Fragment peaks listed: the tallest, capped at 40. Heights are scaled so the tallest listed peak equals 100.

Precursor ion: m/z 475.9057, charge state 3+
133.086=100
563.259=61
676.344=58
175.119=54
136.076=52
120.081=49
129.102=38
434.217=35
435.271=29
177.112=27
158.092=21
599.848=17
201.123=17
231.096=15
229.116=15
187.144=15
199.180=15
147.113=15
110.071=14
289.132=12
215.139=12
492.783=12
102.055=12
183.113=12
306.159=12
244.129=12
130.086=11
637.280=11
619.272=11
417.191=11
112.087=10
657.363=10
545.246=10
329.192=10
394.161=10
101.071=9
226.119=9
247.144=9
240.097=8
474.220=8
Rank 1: DKTEYILEQMR
Reliability: 98%
Next best: none
PTMs: none | Formula: C61H100N16O21S | Calculated monoisotopic mass: 1424.6970 Da | Precursor error: -1.2 ppm | Bond coverage: 8 of 10 | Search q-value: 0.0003 | Protein match: 26S proteasome regulatory subunit p55, putative (PF3D7_1017900, Q8IJM0) | Protein positions: 186-196
Interpreted peaks: {"101.07": "imm Q", "102.06": "imm E", "112.09": "imm R-17", "136.08": "imm Y", "158.09": "y1-17", "175.12": "y1", "226.12": "b2-18", "231.10": "int. TE", "244.13": "b2", "289.13": "y2-17", "306.16": "y2", "394.16": "int. TEY", "417.19": "y3-17", "434.22": "y3", "474.22": "b4", "545.25": "y4-18", "563.26": "y4", "619.27": "b5-18", "637.28": "b5", "676.34": "y5"}

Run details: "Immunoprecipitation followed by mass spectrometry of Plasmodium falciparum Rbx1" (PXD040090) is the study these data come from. The sample analysed here came from Plasmodium falciparum 3D7. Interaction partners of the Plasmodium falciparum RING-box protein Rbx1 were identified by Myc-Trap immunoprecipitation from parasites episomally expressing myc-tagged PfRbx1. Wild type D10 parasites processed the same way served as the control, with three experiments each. Sample conditions: genotype: episomal PfRbx1-myc expression; treatment: Myc-Trap immunoprecipitation; extract: anti-Myc immunoprecipitate eluate. Protease for the digest: trypsin. Precursors were fragmented using HCD; instrument: Q Exactive HF.